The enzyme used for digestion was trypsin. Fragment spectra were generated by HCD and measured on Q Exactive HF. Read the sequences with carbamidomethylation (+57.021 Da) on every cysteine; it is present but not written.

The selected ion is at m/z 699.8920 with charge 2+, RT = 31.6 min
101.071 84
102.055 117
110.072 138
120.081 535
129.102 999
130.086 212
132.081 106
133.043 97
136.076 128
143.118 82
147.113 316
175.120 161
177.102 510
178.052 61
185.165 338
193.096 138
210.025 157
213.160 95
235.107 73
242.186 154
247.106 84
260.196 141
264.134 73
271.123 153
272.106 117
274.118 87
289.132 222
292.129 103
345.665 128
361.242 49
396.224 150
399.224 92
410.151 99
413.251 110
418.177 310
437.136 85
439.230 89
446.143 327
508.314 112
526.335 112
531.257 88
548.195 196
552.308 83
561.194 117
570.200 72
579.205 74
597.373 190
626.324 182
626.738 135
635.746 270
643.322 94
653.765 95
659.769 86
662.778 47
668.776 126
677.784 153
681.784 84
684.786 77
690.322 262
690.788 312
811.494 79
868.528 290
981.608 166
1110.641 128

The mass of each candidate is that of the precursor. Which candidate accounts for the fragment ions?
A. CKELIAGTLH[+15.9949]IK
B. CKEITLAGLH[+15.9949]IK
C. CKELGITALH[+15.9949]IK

C (CKELGITALH[+15.9949]IK).

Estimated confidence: high
Peak annotations:
147.11  y1
260.20  y2
413.25  y3
526.34  y4
597.37  y5
811.49  y7
868.53  y8
981.61  y9
1110.64  y10
289.13  b2
418.18  b3
531.26  b4
129.10  y1-H2O
130.09  y1-NH3
242.19  y2-H2O
396.22  y3-NH3
271.12  b2-H2O
272.11  b2-NH3
133.04  a1
439.23  TALH[+15.9949] internal
102.06  immonium E
110.07  immonium H